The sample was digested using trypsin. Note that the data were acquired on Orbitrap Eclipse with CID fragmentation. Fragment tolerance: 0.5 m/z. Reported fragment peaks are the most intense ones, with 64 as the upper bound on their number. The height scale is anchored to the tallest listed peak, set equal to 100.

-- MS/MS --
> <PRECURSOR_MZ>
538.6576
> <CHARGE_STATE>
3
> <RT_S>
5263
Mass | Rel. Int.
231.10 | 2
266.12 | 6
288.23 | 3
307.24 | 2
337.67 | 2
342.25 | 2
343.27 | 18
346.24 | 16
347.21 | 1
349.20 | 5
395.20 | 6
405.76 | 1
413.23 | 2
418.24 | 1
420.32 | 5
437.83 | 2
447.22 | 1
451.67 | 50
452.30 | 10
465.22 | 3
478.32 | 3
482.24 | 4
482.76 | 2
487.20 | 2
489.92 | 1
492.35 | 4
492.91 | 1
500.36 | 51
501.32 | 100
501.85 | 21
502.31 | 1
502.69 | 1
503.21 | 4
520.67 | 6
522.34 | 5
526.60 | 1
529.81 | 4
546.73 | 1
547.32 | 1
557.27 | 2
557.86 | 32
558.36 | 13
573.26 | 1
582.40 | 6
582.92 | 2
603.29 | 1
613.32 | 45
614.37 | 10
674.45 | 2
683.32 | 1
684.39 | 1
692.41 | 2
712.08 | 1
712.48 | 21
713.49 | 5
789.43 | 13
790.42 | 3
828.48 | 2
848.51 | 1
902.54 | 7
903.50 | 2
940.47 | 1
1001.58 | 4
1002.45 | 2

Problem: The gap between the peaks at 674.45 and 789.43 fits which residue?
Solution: The match is aspartate (D): gap 114.98, residue mass 115.03.

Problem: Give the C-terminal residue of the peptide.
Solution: That is arginine (R).

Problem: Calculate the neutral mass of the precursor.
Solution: Taking the proton mass 1.00728 off the m/z and then multiplying by 3 gives 1612.951 Da.

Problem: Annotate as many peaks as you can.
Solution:
288.23 y2+
500.36 y4+
613.32 y5+
712.48 y6+
674.45 b4+
789.43 b5+
902.54 b6+
451.67 b6++
1001.58 b7+
501.32 b7++
557.86 b8++
482.24 y4-H2O+
492.35 b7-H2O++
614.37 y5+ M+1
713.49 y6+ M+1
790.42 b5+ M+1
903.50 b6+ M+1
1002.45 b7+ M+1

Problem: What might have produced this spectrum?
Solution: (tmtpro)-LQGADLVIPDLR, probability 99%

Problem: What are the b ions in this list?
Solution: b4, b5, b6, b7 and b8.

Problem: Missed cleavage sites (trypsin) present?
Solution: None.